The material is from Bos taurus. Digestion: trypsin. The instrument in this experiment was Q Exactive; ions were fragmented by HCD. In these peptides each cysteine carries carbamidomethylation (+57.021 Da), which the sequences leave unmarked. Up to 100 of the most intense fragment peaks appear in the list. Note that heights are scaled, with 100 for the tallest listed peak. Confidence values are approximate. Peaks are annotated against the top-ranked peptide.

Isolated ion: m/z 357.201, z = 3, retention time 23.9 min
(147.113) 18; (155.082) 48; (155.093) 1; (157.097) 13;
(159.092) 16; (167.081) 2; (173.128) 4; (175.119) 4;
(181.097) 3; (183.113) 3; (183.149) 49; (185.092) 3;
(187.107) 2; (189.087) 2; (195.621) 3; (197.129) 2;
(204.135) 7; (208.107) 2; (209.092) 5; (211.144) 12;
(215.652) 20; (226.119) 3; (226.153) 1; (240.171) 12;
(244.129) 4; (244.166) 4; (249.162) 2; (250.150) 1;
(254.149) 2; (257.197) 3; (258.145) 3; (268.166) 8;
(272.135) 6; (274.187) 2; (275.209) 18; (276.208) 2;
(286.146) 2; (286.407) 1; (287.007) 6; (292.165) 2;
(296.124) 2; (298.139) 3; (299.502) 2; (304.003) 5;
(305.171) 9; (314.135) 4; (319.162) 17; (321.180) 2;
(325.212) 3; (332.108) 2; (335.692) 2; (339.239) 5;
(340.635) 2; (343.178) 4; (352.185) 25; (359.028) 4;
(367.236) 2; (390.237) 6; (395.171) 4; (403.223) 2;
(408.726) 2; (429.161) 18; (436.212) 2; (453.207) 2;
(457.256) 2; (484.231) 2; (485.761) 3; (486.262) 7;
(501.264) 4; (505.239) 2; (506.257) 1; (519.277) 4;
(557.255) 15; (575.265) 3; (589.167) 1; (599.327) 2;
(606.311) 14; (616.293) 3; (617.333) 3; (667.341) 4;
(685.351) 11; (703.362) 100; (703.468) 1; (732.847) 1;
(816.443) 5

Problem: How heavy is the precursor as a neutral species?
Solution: Computed: 1068.581 Da. Method: (m/z − 1.00728) × 3.

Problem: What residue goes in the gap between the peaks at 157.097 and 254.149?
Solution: The gap equals 97.052 and corresponds to proline (P), which has a residue mass of 97.053.

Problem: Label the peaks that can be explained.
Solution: 147.113 is y1 +K | 275.209 is y2 +K | 390.237 is y3 +D | 195.621 is y3++ | 519.277 is y4 +E | 606.311 is y5 +S | 703.362 is y6 +P | 352.185 is y6++ | 816.443 is y7 +I | 408.726 is y7++ | 457.256 is y8++ +P | 305.171 is y8+++ | 485.761 is y9++ +G | 157.097 is b2 +VG | 254.149 is b3 +P | 367.236 is b4 +I | 257.197 is y2-H2O | 187.107 is y3-NH3++ | 501.264 is y4-H2O | 685.351 is y6-H2O | 343.178 is y6-H2O++ | 226.153 is a3 | 339.239 is a4 | 268.166 is GPI internal | 296.124 is PSE-H2O internal | 314.135 is PSE internal | 332.108 is SED internal | 429.161 is PSED internal | 557.255 is PSEDK internal

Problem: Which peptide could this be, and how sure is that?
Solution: {"VGPIPSEDKK": "almost certain"}